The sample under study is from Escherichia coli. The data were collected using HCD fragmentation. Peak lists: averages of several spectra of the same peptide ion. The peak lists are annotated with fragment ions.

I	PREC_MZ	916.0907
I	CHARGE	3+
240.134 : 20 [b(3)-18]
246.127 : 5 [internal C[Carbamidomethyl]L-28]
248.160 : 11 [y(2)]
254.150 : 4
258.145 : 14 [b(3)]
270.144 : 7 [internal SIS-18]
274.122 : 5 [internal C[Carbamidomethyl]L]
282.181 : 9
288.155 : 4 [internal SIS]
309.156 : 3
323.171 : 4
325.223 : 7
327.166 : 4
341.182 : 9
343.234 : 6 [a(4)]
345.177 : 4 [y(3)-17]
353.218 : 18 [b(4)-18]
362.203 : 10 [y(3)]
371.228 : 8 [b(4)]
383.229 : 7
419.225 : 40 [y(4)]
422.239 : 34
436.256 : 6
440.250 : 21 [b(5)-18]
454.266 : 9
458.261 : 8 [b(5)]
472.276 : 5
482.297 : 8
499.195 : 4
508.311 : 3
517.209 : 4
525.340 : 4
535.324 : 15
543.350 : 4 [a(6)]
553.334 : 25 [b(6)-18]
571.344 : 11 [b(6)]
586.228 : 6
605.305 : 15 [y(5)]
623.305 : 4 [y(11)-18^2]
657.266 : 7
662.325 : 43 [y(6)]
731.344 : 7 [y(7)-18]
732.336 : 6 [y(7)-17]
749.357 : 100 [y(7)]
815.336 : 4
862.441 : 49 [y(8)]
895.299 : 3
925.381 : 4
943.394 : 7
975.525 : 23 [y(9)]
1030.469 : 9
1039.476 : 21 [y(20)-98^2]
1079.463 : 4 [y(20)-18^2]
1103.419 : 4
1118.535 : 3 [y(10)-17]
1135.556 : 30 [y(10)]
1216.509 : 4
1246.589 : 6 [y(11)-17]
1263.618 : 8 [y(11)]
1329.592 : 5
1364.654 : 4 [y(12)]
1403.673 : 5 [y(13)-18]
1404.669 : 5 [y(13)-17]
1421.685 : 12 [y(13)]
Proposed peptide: VASISLPTS[Phospho]C[Carbamidomethyl]ASAGTQC[Carbamidomethyl]LISGWGNTK
Confidence in the match: low
Lower-ranked matches: VASISLPTSC[Carbamidomethyl]AS[Phospho]AGTQC[Carbamidomethyl]LISGWGNTK (very low); VASISLPT[Phospho]SC[Carbamidomethyl]ASAGTQC[Carbamidomethyl]LISGWGNTK (very low)
The site of the modification is ambiguous.